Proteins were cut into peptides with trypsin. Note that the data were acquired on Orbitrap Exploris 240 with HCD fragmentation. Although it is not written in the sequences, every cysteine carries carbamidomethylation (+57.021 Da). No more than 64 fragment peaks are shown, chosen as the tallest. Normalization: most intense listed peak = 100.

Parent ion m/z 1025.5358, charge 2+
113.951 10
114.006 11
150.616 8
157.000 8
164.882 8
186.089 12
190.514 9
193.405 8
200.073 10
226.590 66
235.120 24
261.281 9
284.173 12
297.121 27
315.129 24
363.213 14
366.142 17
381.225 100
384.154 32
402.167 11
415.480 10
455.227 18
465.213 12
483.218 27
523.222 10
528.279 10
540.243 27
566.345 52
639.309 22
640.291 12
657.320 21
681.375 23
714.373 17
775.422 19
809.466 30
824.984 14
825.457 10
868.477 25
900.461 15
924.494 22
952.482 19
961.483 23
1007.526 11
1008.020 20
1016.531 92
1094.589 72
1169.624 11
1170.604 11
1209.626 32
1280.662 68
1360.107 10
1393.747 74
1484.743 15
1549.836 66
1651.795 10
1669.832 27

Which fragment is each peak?
y2 +HK	284.17
y3 +P	381.23
y5 +GK	566.35
y6 +N[Deamidated]	681.38
y7 +K	809.47
y8 +D	924.49
y10 +GI	1094.59
y11 +D	1209.63
y12 +A	1280.66
y13 +I	1393.75
y15 +GV	1549.84
y15(2+)	775.42
y17(2+) +SV	868.48
b3 +EGQ	315.13
b4 +S	402.17
b7 +VGV	657.32
b15	1484.74
b17 +GK	1669.83
b19(2+) +PH	952.48
y3-H2O	363.21
b3-H2O	297.12
b4-H2O	384.15
b5-H2O	483.22
b6-H2O	540.24
b7-H2O	639.31
b7-NH3	640.29
prec-H2O(2+)	1016.53
int(GQ)	186.09
int(PH)	235.12

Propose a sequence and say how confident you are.
* EGQSVGVIADGIDKN[Deamidated]GKPHK	0.99

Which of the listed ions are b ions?
b3, b4, b7, b15, b17 and b19.

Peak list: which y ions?
y2, y3, y5, y6, y7, y8, y10, y11, y12, y13, y15 and y17.